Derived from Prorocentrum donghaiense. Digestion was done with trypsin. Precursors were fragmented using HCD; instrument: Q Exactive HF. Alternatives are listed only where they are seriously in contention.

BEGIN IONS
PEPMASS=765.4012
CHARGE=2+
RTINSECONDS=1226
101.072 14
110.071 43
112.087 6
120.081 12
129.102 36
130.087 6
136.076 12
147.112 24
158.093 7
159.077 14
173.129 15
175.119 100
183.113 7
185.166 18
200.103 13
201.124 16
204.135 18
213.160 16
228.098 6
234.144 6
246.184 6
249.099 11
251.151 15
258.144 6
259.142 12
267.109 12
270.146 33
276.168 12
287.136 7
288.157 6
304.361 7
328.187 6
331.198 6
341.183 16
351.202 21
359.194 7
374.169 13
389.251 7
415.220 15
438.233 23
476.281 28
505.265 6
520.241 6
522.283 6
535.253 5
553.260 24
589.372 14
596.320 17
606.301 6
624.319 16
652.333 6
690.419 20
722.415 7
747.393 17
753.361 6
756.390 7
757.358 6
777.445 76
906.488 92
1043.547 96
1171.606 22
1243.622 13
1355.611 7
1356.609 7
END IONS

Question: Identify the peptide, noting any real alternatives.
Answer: LSSAQHESTLSLTR [99%]

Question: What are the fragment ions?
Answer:
- 101.07: imm. Q
- 110.07: imm. H
- 112.09: imm. R-NH3
- 158.09: y_1-NH3
- 159.08: internal SA
- 173.13: a_2
- 175.12: y_1
- 183.11: b_2-H2O
- 200.10: internal AQ
- 201.12: b_2
- 249.10: internal HE-H2O
- 259.14: y_2-NH3
- 267.11: internal HE
- 270.15: b_3-H2O
- 276.17: y_2
- 287.14: internal SAQ
- 288.16: b_3
- 331.20: a_4
- 341.18: b_4-H2O
- 359.19: b_4
- 374.17: internal SSAQ
- 389.25: y_3
- 476.28: y_4
- 522.28: y_9++
- 589.37: y_5
- 596.32: a_6
- 606.30: b_6-H2O
- 624.32: b_6
- 690.42: y_6
- 753.36: b_7
- 756.39: p-H2O++
- 777.45: y_7
- 906.49: y_8
- 1043.55: y_9
- 1171.61: y_10

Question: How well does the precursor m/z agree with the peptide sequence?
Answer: The computed m/z is 765.3995; the error is therefore +2.2 ppm.

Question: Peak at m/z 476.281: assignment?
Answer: The signal at m/z 476.281 corresponds to y_4, namely the last 4 residues (SLTR), charge 1+.